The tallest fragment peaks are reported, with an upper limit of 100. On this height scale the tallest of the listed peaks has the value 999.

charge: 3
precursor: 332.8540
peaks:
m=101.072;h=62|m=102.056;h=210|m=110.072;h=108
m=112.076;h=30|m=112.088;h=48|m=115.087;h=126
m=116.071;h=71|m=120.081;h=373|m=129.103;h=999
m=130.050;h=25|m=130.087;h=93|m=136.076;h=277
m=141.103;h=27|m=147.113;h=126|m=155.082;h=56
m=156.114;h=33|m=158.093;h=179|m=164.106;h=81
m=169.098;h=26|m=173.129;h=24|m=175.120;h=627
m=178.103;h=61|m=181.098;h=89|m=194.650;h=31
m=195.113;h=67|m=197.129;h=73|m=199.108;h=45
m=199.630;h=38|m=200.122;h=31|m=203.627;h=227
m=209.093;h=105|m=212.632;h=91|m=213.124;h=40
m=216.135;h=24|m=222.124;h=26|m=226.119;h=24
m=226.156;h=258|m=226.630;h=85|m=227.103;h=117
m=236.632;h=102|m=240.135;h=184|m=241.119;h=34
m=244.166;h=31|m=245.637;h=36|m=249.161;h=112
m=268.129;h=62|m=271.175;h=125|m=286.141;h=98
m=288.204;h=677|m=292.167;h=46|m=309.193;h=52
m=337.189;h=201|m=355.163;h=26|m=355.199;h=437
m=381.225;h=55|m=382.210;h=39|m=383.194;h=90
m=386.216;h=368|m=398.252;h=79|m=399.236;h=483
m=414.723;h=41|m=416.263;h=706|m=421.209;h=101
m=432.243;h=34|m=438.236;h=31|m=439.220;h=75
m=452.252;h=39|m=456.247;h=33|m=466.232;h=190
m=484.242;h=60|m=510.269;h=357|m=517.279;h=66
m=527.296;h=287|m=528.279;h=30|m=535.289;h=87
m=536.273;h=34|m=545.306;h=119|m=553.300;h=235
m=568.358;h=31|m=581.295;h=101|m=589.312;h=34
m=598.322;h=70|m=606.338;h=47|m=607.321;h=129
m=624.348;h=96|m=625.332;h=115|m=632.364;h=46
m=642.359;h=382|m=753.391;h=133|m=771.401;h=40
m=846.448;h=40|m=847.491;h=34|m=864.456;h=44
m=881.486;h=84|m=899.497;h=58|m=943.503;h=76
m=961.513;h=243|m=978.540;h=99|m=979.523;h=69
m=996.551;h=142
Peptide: PKEPEQLR - 99%
Modifications: none; Elemental formula: C43H73N13O14; Bonds covered: 7 of 7; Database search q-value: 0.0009; Measured neutral mass: 995.540 Da; Specificity: one end was not made by the enzyme
What each peak is:
  101.072 imm. Q
  102.056 imm. E
  112.088 imm. R-17
  158.093 y(1)-17
  169.098 b(3)-18^2+
  175.120 y(1)
  178.103 b(3)^2+
  199.108 EP-28 internal
  200.122 y(3)-17^2+
  209.093 EP-18 internal
  226.156 b(2)
  226.630 b(4)^2+
  227.103 EP internal
  271.175 y(2)-17
  288.204 y(2)
  337.189 b(3)-18
  355.163 PEQ internal
  355.199 b(3)
  398.252 y(3)-18
  399.236 y(3)-17
  416.263 y(3)
  452.252 b(4)
  484.242 KEPE internal
  527.296 y(4)-18
  528.279 y(4)-17
  545.306 y(4)
  553.300 a(5)
  581.295 b(5)
  624.348 y(5)-18
  625.332 y(5)-17
  642.359 y(5)
  753.391 y(6)-18
  771.401 y(6)
  881.486 y(7)-18
  899.497 y(7)
  996.551 prec

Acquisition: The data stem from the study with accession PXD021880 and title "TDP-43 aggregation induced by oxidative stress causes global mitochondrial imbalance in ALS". The material is from Mus musculus. Protease for the digest: trypsin. Instrument | Q Exactive HF. Fragment m/z values are singly charged equivalents where a charge could be assigned, and as recorded otherwise.